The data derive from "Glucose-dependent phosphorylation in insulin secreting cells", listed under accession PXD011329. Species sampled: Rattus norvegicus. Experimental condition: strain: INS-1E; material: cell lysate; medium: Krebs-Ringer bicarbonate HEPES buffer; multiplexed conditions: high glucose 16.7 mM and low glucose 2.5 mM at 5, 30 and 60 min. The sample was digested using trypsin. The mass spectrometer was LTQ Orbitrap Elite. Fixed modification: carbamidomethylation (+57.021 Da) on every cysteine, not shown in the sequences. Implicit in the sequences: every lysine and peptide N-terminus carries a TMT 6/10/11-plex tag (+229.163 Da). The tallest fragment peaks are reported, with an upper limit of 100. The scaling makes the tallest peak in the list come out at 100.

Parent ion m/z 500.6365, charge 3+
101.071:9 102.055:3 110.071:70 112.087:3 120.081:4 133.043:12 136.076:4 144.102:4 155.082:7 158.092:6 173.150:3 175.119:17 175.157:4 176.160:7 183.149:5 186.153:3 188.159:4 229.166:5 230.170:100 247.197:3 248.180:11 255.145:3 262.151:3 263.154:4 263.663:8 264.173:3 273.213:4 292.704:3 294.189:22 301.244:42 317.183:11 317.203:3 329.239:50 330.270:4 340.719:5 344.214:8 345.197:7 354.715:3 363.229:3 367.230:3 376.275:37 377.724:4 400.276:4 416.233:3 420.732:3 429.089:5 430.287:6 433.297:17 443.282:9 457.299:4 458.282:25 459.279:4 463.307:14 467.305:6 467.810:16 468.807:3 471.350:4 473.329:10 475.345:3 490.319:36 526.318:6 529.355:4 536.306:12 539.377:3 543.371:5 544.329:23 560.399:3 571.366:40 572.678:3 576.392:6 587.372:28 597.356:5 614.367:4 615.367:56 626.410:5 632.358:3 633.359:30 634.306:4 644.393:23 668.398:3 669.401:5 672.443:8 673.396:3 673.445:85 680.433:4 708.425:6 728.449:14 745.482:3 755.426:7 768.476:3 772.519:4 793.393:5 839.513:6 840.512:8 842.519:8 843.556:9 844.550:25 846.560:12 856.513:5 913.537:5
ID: NVTAIQGPGGK
Probability: 99%
Modifications: only the fixed ones; Formula: C60[13C]8H116N16[15N]2O19; Monoisotopic mass: 1498.8873 Da; Mass error: +0.2 ppm; Intensity explained: 35%
Assigned peaks: 230.170 tag ion, 615.367 b4+, 376.275 y1+, 490.319 y3+, 587.372 y4+, 644.393 y5+, 544.329 b3+, 294.189 y4++, 433.297 y2+, 728.449 b5+, 443.282 b2+, 101.071 imm Q, 344.214 b1+, 755.426 y6-NH3+, 526.318 b3-H2O+, 856.513 b6+, 913.537 b7+, 597.356 b4-H2O+